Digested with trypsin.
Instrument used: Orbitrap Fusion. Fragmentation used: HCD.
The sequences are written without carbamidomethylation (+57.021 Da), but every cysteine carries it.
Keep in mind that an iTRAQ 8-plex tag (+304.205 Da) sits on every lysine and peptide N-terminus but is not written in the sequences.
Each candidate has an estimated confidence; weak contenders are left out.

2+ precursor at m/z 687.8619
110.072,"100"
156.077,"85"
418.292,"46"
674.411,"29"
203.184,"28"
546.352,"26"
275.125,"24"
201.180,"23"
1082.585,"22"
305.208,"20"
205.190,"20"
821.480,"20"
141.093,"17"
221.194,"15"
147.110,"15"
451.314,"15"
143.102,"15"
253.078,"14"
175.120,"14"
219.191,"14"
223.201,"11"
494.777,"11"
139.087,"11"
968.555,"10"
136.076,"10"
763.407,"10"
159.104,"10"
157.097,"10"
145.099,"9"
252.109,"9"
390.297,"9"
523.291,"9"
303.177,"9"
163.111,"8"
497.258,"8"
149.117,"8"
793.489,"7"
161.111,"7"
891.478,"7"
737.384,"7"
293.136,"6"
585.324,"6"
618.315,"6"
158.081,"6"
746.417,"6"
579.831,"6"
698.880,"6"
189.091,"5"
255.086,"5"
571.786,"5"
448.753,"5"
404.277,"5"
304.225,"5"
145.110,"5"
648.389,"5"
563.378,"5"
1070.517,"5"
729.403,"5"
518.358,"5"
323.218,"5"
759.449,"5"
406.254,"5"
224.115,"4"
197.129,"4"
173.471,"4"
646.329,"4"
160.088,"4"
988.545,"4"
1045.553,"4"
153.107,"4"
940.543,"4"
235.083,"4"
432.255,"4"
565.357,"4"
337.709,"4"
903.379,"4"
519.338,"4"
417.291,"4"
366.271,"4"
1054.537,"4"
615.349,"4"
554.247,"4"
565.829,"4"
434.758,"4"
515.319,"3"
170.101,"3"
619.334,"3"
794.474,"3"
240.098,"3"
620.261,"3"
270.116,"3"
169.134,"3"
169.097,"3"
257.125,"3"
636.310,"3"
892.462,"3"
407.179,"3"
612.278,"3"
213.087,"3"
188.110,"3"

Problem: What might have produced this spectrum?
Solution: LQQFFNHH
Confidence: 99%

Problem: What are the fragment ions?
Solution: 110.072 immonium H, 156.077 y1, 275.125 y2-H2O, 293.136 y2, 390.297 a1, 407.179 y3, 418.292 b1, 518.358 a2, 546.352 b2, 554.247 y4, 674.411 b3, 793.489 a4, 821.480 b4, 968.555 b5, 1082.585 b6

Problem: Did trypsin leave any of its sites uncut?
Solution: None present.